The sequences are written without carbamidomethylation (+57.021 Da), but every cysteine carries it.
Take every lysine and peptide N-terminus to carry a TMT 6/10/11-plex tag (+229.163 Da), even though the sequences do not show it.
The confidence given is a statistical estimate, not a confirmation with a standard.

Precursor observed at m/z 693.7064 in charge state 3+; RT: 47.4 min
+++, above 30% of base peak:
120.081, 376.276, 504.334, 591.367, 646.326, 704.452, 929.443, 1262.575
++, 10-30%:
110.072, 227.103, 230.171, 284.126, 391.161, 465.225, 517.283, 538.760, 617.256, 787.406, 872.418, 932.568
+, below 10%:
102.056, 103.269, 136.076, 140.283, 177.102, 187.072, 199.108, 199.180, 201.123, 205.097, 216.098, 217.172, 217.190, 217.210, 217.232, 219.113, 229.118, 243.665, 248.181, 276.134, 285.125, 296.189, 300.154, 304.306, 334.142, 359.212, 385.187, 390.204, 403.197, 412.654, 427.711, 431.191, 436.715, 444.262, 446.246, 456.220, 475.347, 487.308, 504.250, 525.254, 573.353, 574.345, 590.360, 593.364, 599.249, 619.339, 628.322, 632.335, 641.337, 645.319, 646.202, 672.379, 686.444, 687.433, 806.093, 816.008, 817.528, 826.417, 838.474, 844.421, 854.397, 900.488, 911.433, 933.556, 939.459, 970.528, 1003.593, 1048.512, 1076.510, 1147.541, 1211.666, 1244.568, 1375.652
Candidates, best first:
1. ESAEPEGFADILSQK (0.99)
Mods: only the fixed ones; Formula: C86[13C]8H149N19[15N]2O31; Monoisotopic mass: 2078.0937 Da; Precursor error: +1.7 ppm; Explained intensity: 81%; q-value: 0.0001; Neutral mass: 2078.097 Da; Residues whose order the peaks leave open: P5-E6
Identified fragments: Imm-E = 102.06 | Imm-F = 120.08 | internal GF-28 = 177.10 | internal EG = 187.07 | internal EP-28 = 199.11 | internal LS = 201.12 | internal GF = 205.10 | internal SQ = 216.10 | internal FA = 219.11 | internal EP = 227.10 | internal DI = 229.12 | whole tag = 230.17 | internal GFA = 276.13 | internal PEG = 284.13 | y3^2 = 296.19 | internal ADI = 300.15 | internal EGF = 334.14 | b1 = 359.21 | y1 = 376.28 | internal GFAD = 391.16 | internal PEGF = 431.19 | b2 = 446.25 | y2-17 = 487.31 | y2 = 504.33 | b3 = 517.28 | y3-18 = 573.35 | y3-17 = 574.35 | y3 = 591.37 | internal PEGFAD = 617.26 | b4-18 = 628.32 | b4 = 646.33 | y4-18 = 686.44 | y4-17 = 687.43 | y4 = 704.45 | y5 = 817.53 | a6 = 844.42 | b6 = 872.42 | b7-18 = 911.43 | b7 = 929.44 | y6 = 932.57 | y7 = 1003.59 | a8 = 1048.51 | b8 = 1076.51 | b9 = 1147.54 | b10-18 = 1244.57 | b10 = 1262.58 | b11 = 1375.65

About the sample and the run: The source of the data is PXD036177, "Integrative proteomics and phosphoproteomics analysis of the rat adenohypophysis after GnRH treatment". Sample species: Rattus norvegicus. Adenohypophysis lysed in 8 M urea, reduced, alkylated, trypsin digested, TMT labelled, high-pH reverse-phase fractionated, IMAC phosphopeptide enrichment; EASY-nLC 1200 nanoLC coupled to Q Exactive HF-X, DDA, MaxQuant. The sample: material: adenohypophysis; multiplexed conditions: negative control and GnRH (gonadorelin) treated. Proteins were cut into peptides with trypsin. Dissociation method: HCD.